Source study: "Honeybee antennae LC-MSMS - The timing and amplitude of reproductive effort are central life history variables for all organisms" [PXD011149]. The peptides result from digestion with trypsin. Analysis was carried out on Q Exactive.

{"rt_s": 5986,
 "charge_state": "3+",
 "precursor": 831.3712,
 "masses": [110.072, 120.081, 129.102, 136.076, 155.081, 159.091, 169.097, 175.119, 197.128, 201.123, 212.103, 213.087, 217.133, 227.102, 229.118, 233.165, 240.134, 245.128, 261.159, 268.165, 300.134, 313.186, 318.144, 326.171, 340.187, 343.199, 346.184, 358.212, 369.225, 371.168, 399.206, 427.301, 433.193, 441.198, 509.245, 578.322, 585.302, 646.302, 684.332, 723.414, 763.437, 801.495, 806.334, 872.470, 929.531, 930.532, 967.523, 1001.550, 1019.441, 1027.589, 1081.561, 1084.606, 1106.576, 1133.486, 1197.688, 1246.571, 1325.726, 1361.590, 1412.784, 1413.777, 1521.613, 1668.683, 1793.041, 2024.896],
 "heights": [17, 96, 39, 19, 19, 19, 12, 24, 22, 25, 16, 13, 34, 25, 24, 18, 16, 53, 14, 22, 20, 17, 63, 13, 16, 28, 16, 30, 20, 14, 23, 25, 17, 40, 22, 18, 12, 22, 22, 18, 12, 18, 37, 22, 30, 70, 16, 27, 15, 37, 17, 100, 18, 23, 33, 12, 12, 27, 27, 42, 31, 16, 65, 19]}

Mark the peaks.
175.119 = y1+ +R; 346.184 = y3+ +GN; 509.245 = y4+ +Y; 646.302 = y5+ +H; 806.334 = y6+ +C[+57.0215]; 1019.441 = y8+ +NV; 1133.486 = y9+ +N; 1246.571 = y10+ +I; 1361.590 = y11+ +D; 1521.613 = y12+ +C[+57.0215]; 1668.683 = y13+ +F; 318.144 = b3-H2O+; 358.212 = internal-PFL; 110.072 = imm H; 120.081 = imm F; 136.076 = imm Y

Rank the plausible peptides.
FSTMPFLFC[+57.0215]DINNVC[+57.0215]HYGNR
Reliability: 99%
Likely also present: QITDMLPGIISQLGPEGVTQLKR [z=3] - 343.199 = b3+; 801.495 = y7+; 930.532 = y8+; 1027.589 = y9+; 1084.606 = y10+; 1197.688 = y11+; 1412.784 = y13+